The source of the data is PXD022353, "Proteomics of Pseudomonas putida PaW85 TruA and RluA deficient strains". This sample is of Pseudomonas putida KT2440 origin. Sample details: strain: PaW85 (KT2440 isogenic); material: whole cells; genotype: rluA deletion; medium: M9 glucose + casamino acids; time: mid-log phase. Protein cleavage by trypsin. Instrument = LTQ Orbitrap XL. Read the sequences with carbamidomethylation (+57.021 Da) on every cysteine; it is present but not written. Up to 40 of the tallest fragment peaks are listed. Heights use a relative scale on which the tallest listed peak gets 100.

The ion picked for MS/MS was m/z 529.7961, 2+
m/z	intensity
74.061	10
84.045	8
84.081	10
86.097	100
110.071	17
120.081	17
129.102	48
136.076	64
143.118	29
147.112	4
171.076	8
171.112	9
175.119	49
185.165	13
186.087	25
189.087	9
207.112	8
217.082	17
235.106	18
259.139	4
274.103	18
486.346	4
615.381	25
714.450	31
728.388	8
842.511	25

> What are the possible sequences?
TDGAVEVVIR
Assignment confidence: 99%

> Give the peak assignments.
86.097 imm L/I; 175.119 y1; 714.450 y6; 143.118 internal-AV-CO; 615.381 y5; 842.511 y8; 274.103 b3; 217.082 b2; 74.061 a1; 171.112 internal-AV; 189.087 a2; 84.045 imm E-H2O

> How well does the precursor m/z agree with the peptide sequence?
The mass error is +0.8 ppm, as the calculated m/z is 529.7957.

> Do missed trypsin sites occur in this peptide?
No missed cleavages.

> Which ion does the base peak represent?
The ion imm L/I accounts for m/z 86.097: the immonium ion of leucine or isoleucine.

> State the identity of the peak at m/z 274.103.
m/z 274.103 = b3; the first 3 residues (TDG), charge 1+.